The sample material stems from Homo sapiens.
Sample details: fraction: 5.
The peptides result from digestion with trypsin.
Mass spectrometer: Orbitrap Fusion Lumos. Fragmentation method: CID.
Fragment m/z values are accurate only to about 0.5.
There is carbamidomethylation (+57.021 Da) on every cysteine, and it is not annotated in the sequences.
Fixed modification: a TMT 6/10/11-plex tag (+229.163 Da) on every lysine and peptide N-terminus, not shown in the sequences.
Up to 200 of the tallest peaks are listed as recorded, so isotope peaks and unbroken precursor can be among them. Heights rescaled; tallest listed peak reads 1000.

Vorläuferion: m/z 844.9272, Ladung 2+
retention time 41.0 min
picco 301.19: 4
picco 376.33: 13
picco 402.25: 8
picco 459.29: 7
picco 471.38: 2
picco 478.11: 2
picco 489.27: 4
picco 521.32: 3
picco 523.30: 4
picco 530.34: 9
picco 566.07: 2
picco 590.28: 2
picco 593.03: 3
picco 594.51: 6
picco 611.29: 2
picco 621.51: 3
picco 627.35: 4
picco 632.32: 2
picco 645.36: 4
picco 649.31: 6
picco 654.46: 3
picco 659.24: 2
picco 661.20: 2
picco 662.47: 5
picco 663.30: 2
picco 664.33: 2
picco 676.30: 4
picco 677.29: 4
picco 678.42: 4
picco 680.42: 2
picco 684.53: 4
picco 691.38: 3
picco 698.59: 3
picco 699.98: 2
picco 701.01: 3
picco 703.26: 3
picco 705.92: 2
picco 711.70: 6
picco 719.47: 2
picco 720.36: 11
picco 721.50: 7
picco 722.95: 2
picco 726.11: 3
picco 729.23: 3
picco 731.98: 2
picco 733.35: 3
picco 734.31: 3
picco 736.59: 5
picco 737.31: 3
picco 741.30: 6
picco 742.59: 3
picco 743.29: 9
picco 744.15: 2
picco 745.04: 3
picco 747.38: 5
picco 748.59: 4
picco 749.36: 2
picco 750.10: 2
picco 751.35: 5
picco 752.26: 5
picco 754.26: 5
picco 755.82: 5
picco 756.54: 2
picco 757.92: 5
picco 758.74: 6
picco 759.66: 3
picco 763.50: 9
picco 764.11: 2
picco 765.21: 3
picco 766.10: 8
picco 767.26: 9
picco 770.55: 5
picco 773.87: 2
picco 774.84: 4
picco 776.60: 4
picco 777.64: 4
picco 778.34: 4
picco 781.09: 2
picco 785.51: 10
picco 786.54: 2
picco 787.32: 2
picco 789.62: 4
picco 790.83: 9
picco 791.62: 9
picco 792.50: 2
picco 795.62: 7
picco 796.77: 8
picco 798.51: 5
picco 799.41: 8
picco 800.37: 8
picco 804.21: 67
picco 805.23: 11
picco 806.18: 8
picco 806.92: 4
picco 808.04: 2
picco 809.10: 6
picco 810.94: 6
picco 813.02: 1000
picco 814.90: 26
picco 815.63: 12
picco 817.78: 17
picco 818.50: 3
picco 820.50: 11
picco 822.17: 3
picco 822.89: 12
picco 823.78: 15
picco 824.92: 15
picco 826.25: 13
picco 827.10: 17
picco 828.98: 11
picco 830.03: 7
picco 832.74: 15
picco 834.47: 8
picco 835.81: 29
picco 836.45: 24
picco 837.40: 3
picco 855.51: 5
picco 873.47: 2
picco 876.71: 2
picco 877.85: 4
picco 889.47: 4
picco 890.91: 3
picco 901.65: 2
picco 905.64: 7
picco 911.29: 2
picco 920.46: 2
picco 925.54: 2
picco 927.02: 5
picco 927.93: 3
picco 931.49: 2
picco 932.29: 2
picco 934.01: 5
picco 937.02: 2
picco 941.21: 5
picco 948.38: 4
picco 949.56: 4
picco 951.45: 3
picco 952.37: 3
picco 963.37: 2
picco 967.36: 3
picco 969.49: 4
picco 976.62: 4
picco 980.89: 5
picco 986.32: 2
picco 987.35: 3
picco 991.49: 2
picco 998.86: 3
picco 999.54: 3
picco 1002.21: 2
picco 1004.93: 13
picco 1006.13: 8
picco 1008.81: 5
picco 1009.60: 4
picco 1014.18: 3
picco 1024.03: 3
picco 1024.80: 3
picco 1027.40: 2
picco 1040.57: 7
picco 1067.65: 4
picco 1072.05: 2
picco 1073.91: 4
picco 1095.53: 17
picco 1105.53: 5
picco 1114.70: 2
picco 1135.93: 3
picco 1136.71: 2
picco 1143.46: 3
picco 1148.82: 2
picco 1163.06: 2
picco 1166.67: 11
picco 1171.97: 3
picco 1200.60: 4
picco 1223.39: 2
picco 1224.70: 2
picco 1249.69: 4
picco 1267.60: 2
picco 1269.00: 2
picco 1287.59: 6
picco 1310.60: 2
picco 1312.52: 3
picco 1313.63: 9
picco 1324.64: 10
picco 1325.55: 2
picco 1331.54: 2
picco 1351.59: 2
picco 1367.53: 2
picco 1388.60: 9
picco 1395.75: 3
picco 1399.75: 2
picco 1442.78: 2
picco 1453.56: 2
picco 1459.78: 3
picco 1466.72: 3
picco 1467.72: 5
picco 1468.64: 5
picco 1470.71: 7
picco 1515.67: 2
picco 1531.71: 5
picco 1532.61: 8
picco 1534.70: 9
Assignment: ATSCANNFAM[Oxidation]K (moderate)
Measured neutral mass: 1687.840 Da
Peak annotations:
- precursor-H2O++, 835.81